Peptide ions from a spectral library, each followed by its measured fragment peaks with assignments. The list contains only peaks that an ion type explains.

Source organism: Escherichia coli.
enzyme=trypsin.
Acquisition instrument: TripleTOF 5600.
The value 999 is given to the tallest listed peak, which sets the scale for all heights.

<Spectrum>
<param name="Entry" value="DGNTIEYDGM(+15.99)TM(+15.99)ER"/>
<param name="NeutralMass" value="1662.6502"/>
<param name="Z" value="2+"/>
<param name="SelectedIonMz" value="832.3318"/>
<m_z>287.1000 360.1526 370.1364 388.1478 483.2157 501.2330 552.2363 613.2438 756.2980 823.3301 871.3307 1016.3873 1034.3784 1099.4454 1163.4520</m_z>
<intensity>315 105 579 526 315 173 158 106 473 263 579 159 698 473 999</intensity>
<annotation>"b3" "a4" "b4-18" "b4" "b5-18" "b5" "y4" "b6-17" "y6" "parent-18(2+)" "y7" "y8-18" "y8" "y9-64" "y9"</annotation>
</Spectrum>
Confidence: near certain

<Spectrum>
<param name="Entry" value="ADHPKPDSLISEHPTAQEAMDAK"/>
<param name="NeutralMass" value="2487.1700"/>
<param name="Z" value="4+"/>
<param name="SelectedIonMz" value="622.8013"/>
<m_z>84.0796 110.0723 129.1024 147.1120 218.1517 235.1178 306.1241 324.1297 424.7030 535.2529 549.2742 618.3015 664.2987 722.3597 792.3681 813.4070 830.3761 863.4089 961.4785 964.4292 970.4716 1012.9816 1043.4681 1044.4539 1061.4902 1198.5425 1290.6252 1696.8628</m_z>
<intensity>228 999 300 300 799 400 327 400 300 327 400 400 599 200 426 227 200 400 501 400 200 400 200 202 801 426 200 200</intensity>
<annotation>"immonium K-17" "immonium H" "y1-18" "y1" "y2" "int. HP" "b3-18" "b3" "b8(2+)" "y5" "b5" "parent-18(4+)" "y6" "y20(3+)" "y7" "b15(2+)" "b8-18" "y8" "b9" "y9" "y18(2+)" "b19(2+)" "y10-18" "y10-17" "y10" "y11" "b12" "b16"</annotation>
</Spectrum>
Confidence: near certain

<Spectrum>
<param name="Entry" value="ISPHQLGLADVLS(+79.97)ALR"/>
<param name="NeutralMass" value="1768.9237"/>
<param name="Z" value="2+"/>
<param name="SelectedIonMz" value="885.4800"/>
<m_z>363.1780 428.2657 435.2410 526.2280 541.3435 563.2979 639.3232 640.4061 676.3709 687.8963 736.4333 755.4441 785.4131 826.4820 836.3889 917.5268 924.4420 939.5782 996.5760 1094.5769 1109.6798 1207.6495 1318.6968 1374.8014</m_z>
<intensity>420 263 263 263 210 316 172 578 382 224 999 396 487 368 210 225 263 224 473 263 946 368 383 263</intensity>
<annotation>"int. PHQ" "y4-98" "b4" "y4" "y5-98" "b5" "y5" "y6-98" "b6" "y13-98(2+)" "y14-98(2+)" "y7-98" "y14(2+)" "y8-98" "y7-17" "b9" "y8" "y9-98" "y10-98" "y10" "y11-98" "y11" "y12-17" "y13-98"</annotation>
</Spectrum>
Confidence: near certain

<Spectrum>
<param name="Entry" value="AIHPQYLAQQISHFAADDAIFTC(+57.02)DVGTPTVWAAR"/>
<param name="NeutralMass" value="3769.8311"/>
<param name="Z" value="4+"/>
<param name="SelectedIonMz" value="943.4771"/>
<m_z>302.0974 304.1759 322.1855 375.1337 377.1127 476.1857 486.2503 503.2756 524.1863 555.2985 602.3553 703.4005 800.4432 823.4376 853.4548 888.9700 894.4988 901.4830 939.2300 940.5047 958.4974 1003.9708 1022.5301 1039.5282 1057.5962 1096.0469 1154.6075 1169.6047 1172.6002 1211.1173 1263.6963 1314.6379 1332.6221 1332.7054 1350.7451 1357.6598 1433.6649 1562.7745 1634.8755 1891.9595</m_z>
<intensity>96 274 737 151 372 137 86 413 178 69 151 137 999 127 205 86 151 192 137 377 759 96 109 860 205 223 219 178 124 123 164 246 141 109 164 110 127 127 178 217</intensity>
<annotation>"int. ADD" "b3-18" "b3" "int. C(+57.02)DV" "int. TC(+57.02)D" "int. TC(+57.02)DV" "y4-17" "y4" "int. FTC(+57.02)D" "int. PTVWA" "y5" "y6" "y7" "b7" "b15(2+)" "b16(2+)" "b8" "y8" "parent-17(4+)" "y9-18" "y9" "b18(2+)" "b9" "b19(2+)" "y10" "b20(2+)" "y11-18" "b21(2+)" "y11" "b22-18(2+)" "b11" "y12-18" "y12" "b12-18" "b12" "b24(2+)" "y13" "y14-18" "b14" "b17"</annotation>
</Spectrum>
Confidence: near certain